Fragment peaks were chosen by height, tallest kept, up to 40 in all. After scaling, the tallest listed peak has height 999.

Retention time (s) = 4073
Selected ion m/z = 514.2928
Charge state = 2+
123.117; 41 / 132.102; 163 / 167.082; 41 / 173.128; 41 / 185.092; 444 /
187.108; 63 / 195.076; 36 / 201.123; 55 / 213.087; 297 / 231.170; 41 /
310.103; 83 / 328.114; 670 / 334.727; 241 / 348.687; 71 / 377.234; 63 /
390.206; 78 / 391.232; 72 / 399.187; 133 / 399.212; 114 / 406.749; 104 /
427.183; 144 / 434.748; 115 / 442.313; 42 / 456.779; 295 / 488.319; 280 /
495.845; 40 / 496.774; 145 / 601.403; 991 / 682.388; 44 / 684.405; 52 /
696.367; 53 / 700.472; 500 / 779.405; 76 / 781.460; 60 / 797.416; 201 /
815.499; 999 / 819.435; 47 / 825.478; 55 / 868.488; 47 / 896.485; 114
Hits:
- DPDVIRTVL | secure
PTMs: none | Calculated monoisotopic mass: 1026.5710 Da | Mass error: +0.1 ppm | Explained intensity: 83% | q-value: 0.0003 | Residues whose order the peaks leave open: none
Peak assignments: {"y1+": 132.102, "internal TV-CO": 173.128, "a2+": 185.092, "b2-H2O+": 195.076, "internal TV": 201.123, "b2+": 213.087, "y2+": 231.170, "b3-H2O+": 310.103, "b3+": 328.114, "b6++": 348.687, "b7-H2O++": 390.206, "a4+": 399.187, "b7++": 399.212, "b4+": 427.183, "y8++": 456.779, "y4+": 488.319, "y5+": 601.403, "internal PDVIRT": 682.388, "b6+": 696.367, "y6+": 700.472, "b7-H2O+": 779.405, "b7+": 797.416, "y7+": 815.499, "a8+": 868.488, "b8+": 896.485}

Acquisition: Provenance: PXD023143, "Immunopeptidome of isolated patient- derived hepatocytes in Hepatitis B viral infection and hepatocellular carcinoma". Sample origin: Homo sapiens. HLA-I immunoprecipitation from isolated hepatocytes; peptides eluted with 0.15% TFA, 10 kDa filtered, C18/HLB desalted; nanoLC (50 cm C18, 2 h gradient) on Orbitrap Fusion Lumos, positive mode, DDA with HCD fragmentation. Recorded for this sample: extract: HLA-I bound peptides (immunoprecipitation). Protease digestion: not performed. Acquisition details: instrument Orbitrap Fusion Lumos, fragmentation HCD.